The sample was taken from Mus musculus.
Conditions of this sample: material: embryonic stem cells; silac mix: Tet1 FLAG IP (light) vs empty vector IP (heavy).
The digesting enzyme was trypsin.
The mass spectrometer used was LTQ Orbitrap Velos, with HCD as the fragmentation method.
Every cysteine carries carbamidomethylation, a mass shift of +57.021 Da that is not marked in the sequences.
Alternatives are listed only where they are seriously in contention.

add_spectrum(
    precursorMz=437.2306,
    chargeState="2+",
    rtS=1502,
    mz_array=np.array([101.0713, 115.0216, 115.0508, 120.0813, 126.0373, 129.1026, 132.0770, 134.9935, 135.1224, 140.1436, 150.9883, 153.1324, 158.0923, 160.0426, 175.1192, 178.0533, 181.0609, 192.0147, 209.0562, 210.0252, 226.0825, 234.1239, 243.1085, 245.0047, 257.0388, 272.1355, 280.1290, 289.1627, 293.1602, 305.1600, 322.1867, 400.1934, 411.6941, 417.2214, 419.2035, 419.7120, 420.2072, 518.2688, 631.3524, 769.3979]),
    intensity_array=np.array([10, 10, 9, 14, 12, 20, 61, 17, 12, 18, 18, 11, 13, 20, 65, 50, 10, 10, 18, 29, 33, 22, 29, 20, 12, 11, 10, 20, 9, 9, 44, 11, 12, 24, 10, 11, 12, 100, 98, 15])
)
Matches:
1. NQLTQNR: 99%
Chemical formula: C34H60N14O13
From protein: Metastasis-associated protein MTA2 (Mta2, Q9R190)
Residues: 545-551
Precursor neutral mass: 872.447 Da
Order not fixed by the main ion series: N1-Q2
Peak identities: 101.0713 is imm. Q | 158.0923 is y1-17 | 175.1192 is y1 | 226.0825 is b2-17 | 243.1085 is b2 | 272.1355 is y2-17 | 289.1627 is y2 | 400.1934 is y3-17 | 417.2214 is y3 | 518.2688 is y4 | 631.3524 is y5